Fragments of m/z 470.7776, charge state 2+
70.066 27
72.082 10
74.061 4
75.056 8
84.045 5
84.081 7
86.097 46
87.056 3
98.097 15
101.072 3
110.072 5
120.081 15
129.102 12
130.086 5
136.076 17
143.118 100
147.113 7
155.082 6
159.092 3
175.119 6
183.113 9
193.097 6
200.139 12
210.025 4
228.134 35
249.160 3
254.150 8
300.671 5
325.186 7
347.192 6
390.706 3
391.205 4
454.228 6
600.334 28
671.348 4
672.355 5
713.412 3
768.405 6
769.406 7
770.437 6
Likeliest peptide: [Carbamidomethyl]-IGLPGVAEK
Conf.: 0.85
Other candidates: none of these - 0.15
Calculated monoisotopic mass: 939.5389 Da | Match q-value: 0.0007 | From protein: Exosome complex component RRP46 (EXOSC5, Q9NQT4) | Position in protein: 84-92
Labelled peaks: immonium P = 70.066, immonium V = 72.082, immonium E-H2O = 84.045, immonium K-NH3 = 84.081, immonium L/I = 86.097, y1-H2O = 129.102, y1-NH3 = 130.086, a1 = 143.118, y1 = 147.113, int. PG = 155.082, a2 = 200.139, b2 = 228.134, int. PGV = 254.150, y6++ = 300.671, int. GLPG = 325.186, y3 = 347.192, int. PGVAE = 454.228, y6 = 600.334, y7 = 713.412, y8 = 770.437

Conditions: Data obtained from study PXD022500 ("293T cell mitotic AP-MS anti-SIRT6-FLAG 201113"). Sample from Homo sapiens. Paclitaxel-arrested 293T cells lysed, anti-FLAG immunoprecipitation, SDS-PAGE, in-gel tryptic digestion; nano-LC C18 120 min gradient, Q Exactive HF-X DDA, ion trap CID MS/MS; Sequest HT/Proteome Discoverer and SAINT scoring. Recorded for this sample: strain: HEK293T; material: cells; treatment: paclitaxel (mitotic arrest); time: mitosis; medium: DMEM with 10% fetal bovine serum; extract: anti-FLAG immunoprecipitation, in-gel digest. Proteins were cut into peptides with trypsin. Fragmented using HCD.